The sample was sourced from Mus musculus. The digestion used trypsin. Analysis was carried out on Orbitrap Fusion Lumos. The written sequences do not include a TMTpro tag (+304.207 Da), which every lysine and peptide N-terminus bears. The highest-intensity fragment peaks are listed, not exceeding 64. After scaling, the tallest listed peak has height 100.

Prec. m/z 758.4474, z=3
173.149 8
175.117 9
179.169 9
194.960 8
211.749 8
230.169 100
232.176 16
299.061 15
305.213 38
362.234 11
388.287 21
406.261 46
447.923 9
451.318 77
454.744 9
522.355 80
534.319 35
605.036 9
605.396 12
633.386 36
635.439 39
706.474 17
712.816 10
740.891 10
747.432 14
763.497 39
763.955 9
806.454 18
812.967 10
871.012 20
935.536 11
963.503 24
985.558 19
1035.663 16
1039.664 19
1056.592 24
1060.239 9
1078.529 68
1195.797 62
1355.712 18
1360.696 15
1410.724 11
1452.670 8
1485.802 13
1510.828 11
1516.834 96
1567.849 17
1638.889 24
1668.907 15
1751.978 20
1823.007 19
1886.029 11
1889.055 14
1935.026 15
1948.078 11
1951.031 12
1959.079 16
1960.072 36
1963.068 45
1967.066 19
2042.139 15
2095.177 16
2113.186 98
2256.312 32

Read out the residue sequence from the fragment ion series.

In neutral form, the 3+ precursor at m/z 758.4474 has a mass of 2272.320 Da.

y series, C-terminal residue first, counted from water plus a proton (19.018):
y1 451.318: +432.300 = K(+304.21)
y2 522.355: +71.037 = A
y3 635.439: +113.084 = L/I
y4 706.474: +71.035 = A
y5 763.497: +57.023 = G
y6 1195.797: +432.300 = K(+304.21)
From the final y ion to the full peptide (MH+): 1077.53 = an unread stretch

b ions, from the N-terminus, starting at a proton (1.007):
b1 406.261: +405.254 = T with the terminal +304.21
b2 534.319: +128.058 = Q
b3 633.386: +99.067 = V
b4 747.432: +114.046 = N
b6 963.503: +216.071 = possibly D + T, or E + S (order not shown)
b7 1078.529: +115.026 = D
b8 1510.828: +432.299 = K(+304.21)
b9 1567.849: +57.021 = G
b10 1638.889: +71.040 = A
b11 1751.978: +113.089 = L/I
b12 1823.007: +71.029 = A
Mass difference, last b ion to MH+ minus H2O: 432.31 = K(+304.21)

So far the sequence reads TQVN<gap 216.071>DKGALAK, with masses in place of the unread parts. Mass does not tell L from I, so L stands for either.

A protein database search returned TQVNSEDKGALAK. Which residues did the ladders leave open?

216.071: SE, 216.075 by calculation
Total: 2272.321 Da calculated, 2272.320 Da from the precursor.

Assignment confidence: almost certain
Fragment matches:
m/z 451.318: y1
m/z 522.355: y2
m/z 635.439: y3
m/z 706.474: y4
m/z 763.497: y5
m/z 1195.797: y6
m/z 763.955: y9^2+
m/z 406.261: b1
m/z 534.319: b2
m/z 633.386: b3
m/z 747.432: b4
m/z 963.503: b6
m/z 1078.529: b7
m/z 1510.828: b8
m/z 1567.849: b9
m/z 1638.889: b10
m/z 1751.978: b11
m/z 1823.007: b12
m/z 605.396: a3
m/z 305.213: intact tag